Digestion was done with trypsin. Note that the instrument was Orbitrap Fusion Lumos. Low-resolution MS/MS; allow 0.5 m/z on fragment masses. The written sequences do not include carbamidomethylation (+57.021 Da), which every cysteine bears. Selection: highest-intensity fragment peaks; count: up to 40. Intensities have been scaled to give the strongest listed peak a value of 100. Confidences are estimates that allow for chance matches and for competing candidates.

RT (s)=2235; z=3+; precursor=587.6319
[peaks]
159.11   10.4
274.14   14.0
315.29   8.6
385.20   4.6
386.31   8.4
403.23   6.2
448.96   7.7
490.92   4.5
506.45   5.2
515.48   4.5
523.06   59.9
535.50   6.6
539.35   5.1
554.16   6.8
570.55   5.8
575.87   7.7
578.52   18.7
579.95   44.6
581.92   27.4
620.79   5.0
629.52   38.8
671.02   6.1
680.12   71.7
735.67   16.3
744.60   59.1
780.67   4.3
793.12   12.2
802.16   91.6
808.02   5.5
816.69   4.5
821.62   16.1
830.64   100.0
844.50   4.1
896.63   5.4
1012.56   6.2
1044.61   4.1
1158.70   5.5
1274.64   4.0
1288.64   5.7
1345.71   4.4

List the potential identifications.
TGDETVFDRPKEAPAK (confidence 99%)

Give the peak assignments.
b(2)+ 159.11 | b(3)+ 274.14 | y(3)+ 315.29 | b(4)-H2O+ 385.20 | y(4)+ 386.31 | b(4)+ 403.23 | y(8)++ 448.96 | y(9)++ 506.45 | y(15)+++ 554.16 | y(10)++ 579.95 | precursor-H2O+++ 581.92 | y(11)++ 629.52 | y(12)-H2O++ 671.02 | y(12)++ 680.12 | y(13)-H2O++ 735.67 | y(13)++ 744.60 | y(14)-H2O++ 793.12 | y(14)++ 802.16 | b(15)++ 808.02 | y(15)-H2O++ 821.62 | y(15)++ 830.64 | y(8)+ 896.63 | y(10)+ 1158.70

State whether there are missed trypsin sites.
1, namely after K11.

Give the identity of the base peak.
m/z 830.64 is labelled y(15)++, which refers to the last 15 residues (GDETVFDRPKEAPAK), charge 2+.

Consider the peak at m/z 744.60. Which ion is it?
That peak, m/z 744.60, is y(13)++: the last 13 residues (ETVFDRPKEAPAK), charge 2+.